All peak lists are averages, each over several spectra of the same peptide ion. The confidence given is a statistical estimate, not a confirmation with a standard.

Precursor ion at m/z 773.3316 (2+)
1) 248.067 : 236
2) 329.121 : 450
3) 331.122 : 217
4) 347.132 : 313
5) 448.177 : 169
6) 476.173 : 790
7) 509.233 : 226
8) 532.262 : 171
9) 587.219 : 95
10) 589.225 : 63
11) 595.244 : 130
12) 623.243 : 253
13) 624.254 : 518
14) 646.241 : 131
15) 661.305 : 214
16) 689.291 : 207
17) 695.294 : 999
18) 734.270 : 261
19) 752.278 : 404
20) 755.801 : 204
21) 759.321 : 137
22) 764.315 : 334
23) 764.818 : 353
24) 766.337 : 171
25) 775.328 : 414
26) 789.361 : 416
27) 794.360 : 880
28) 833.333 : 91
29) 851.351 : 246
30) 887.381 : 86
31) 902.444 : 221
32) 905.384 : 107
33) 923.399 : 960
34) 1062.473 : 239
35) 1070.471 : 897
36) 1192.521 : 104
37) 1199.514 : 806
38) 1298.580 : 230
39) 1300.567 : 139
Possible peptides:
- C(cam)SVEFEVADC(cam)TTK	99%
Elemental formula: C63H100N16O25S2 | Theoretical neutral mass: 1544.6487 Da | Backbone bonds with an ion: 8 of 12
Identified fragments: 509.233 y4, 624.254 y5, 695.294 y6, 794.360 y7, 923.399 y8, 1070.471 y9, 1199.514 y10, 1298.580 y11, 248.067 b2, 347.132 b3, 476.173 b4, 623.243 b5, 752.278 b6, 851.351 b7, 905.384 y8-18, 329.121 b3-18, 734.270 b6-18, 833.333 b7-18, 448.177 a4, 595.244 a5, 764.315 prec-18(2+), 764.818 prec-17(2+)

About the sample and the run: Organism of origin: Zea mays. The experiment used CID for fragmentation.